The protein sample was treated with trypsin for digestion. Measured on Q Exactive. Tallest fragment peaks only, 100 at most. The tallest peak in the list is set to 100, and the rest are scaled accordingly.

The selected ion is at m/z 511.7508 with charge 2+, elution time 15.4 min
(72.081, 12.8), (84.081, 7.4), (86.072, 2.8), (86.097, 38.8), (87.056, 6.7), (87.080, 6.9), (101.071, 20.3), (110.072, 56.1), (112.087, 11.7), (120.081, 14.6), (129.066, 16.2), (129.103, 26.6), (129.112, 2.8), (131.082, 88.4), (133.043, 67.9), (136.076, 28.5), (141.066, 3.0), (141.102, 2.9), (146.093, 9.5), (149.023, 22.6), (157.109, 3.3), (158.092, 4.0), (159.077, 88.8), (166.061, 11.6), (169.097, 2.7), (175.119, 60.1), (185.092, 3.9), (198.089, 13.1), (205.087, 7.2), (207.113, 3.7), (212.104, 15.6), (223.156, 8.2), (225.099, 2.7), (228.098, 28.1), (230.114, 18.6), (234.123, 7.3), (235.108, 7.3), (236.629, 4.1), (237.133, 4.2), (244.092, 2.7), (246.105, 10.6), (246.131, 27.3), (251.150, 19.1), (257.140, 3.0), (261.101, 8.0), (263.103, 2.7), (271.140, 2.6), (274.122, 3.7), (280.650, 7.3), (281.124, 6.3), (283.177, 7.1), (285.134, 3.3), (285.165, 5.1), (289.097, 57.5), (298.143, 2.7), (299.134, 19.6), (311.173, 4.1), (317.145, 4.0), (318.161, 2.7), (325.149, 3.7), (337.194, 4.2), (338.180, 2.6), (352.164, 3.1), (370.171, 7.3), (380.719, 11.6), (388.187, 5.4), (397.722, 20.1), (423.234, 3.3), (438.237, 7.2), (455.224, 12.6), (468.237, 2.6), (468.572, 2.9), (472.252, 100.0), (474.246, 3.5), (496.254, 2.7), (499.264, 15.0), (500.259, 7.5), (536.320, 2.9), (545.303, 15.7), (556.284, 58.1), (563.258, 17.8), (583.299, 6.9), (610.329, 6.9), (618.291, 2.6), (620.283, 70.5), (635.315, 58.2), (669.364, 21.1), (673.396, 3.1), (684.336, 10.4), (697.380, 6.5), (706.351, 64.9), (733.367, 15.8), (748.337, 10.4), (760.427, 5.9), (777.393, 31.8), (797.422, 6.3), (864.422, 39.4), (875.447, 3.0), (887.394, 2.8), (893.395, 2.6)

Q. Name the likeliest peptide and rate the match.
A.
#1 SASAAYPAER (99%)

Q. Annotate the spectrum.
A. 112.087 imm(R-17); 129.112 imm(R); 131.082 a(2); 136.076 imm(Y); 141.066 b(2)-18; 141.102 int. PA-28; 157.109 y(1)-18; 158.092 y(1)-17; 159.077 b(2); 169.097 int. PA; 175.119 y(1); 207.113 int. AY-28; 212.104 int. ASA-18; 228.098 b(3)-18; 230.114 int. ASA; 235.108 int. AY; 246.105 b(3); 299.134 b(4)-18; 317.145 b(4); 318.161 y(5)(2+); 370.171 b(5)-18; 388.187 b(5); 455.224 y(4)-17; 468.237 y(9)(2+); 472.252 y(4); 618.291 y(5)-17; 635.315 y(5); 706.351 y(6); 777.393 y(7); 864.422 y(8)

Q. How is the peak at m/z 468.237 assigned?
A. What appears at m/z 468.237 is y(9)(2+), namely the last 9 residues (ASAAYPAER), charge 2+.

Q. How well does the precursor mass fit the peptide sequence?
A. The theoretical m/z is 511.7487, which gives an error of +4.1 ppm.